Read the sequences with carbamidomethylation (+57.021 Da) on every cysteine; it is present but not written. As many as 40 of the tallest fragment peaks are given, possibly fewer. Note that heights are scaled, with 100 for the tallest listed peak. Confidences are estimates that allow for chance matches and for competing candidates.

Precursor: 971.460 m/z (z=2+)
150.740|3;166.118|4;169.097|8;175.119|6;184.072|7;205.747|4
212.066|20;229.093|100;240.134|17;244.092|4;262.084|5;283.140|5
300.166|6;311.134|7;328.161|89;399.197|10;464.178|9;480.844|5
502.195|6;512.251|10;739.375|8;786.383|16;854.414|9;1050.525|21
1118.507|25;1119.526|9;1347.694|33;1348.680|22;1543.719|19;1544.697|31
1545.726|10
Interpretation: NNVAPAAWTYDNIAYMK (0.90)
PTMs: none; Bond coverage: 7 of 16; Organism: Pseudomonas aeruginosa; Precursor neutral mass: 1940.905 Da
Annotation: 169.10: AP internal, 212.07: b2-NH3, 229.09: b2, 240.13: APA internal, 300.17: a3, 311.13: b3-NH3, 328.16: b3, 399.20: b4, 512.25: y4, 739.38: y6, 854.41: y7, 1118.51: y9, 1543.72: y13

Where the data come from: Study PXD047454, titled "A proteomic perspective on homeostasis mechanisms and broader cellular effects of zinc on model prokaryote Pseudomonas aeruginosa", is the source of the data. The sample derives from Pseudomonas aeruginosa PAO1. Conditions of this sample: material: cells; medium: M9 minimal medium; time: 16 h (mid-log phase). Protease for the digest: trypsin. MS instrument: Q Exactive.